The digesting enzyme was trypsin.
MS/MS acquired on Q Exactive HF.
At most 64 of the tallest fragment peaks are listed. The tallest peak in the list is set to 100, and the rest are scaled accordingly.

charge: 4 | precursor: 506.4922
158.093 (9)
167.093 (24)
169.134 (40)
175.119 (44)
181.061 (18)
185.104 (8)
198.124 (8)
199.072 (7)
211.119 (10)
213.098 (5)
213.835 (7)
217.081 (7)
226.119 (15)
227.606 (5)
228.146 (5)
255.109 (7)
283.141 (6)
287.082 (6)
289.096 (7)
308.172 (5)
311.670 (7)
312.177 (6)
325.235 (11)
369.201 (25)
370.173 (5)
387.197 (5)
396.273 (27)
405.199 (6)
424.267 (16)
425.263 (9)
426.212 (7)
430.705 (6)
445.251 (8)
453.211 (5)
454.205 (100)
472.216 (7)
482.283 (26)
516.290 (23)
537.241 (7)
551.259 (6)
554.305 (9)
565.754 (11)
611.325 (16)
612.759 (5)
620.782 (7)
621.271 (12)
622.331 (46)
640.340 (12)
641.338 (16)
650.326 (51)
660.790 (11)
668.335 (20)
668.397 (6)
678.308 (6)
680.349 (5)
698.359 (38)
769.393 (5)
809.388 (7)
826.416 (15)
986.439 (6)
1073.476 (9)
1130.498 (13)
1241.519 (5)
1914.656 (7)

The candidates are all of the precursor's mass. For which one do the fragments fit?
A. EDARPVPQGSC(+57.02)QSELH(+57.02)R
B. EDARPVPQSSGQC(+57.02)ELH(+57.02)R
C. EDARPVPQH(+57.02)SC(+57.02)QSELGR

It's A: EDARPVPQGSC(+57.02)QSELH(+57.02)R.

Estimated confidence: 0.90
Fragment ions:
| m/z | ion |
|---|---|
| 175.119 | y1 +R |
| 369.201 | y2 +H(+57.02) |
| 185.104 | y2^2 |
| 482.283 | y3 +L |
| 611.325 | y4 +E |
| 698.359 | y5 +S |
| 826.416 | y6 +Q |
| 986.439 | y7 +C(+57.02) |
| 1073.476 | y8 +S |
| 537.241 | y8^2 |
| 1130.498 | y9 +G |
| 565.754 | y9^2 |
| 678.308 | y11^2 +PQ |
| 472.216 | b4 |
| 668.335 | b6 +PV |
| 158.093 | y1-17 |
| 680.349 | y5-18 |
| 809.388 | y6-17 |
| 405.199 | y6-17^2 |
| 1241.519 | y10-17 |
| 620.782 | y10-18^2 |
| 621.271 | y10-17^2 |
| 454.205 | b4-18 |
| 227.606 | b4-18^2 |
| 551.259 | b5-18 |
| 650.326 | b6-18 |
| 217.081 | a2 |
| 640.340 | a6 |
| 198.124 | internal PQ-28 |
| 226.119 | internal PQ |
| 228.146 | internal AR |
| 283.141 | internal PQG |
| 289.096 | internal C(+57.02)Q |
| 308.172 | internal LH(+57.02) |
| 370.173 | internal PQGS |
| 424.267 | internal ARPV |